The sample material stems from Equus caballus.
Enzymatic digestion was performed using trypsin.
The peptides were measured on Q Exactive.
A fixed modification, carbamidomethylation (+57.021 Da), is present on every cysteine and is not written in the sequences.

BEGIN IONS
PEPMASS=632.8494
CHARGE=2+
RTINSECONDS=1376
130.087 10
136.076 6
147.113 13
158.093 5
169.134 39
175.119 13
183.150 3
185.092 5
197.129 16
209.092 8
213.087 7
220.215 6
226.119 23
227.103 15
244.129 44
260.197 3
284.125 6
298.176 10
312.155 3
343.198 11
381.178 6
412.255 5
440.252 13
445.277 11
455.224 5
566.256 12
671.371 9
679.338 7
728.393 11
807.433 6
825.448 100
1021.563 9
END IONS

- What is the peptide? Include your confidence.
  KDPVPGPEGQLK, probability 99%

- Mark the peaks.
  * 130.087 = y1-NH3
* 147.113 = y1
* 169.134 = internal PV-CO
* 185.092 = internal DP-CO
* 197.129 = internal PV
* 213.087 = internal DP
* 226.119 = b2-H2O
* 227.103 = b2-NH3
* 244.129 = b2
* 260.197 = y2
* 284.125 = internal GPE
* 312.155 = internal DPV
* 381.178 = internal PGPE
* 412.255 = a4
* 440.252 = b4
* 445.277 = y4
* 566.256 = internal PGPEGQ
* 671.371 = y6
* 728.393 = y7
* 807.433 = y8-H2O
* 825.448 = y8
* 1021.563 = y10

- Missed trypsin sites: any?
  1 skipped, after K1.

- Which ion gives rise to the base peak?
  You are looking at y8 at m/z 825.448, which corresponds to the last 8 residues (PGPEGQLK), charge 1+.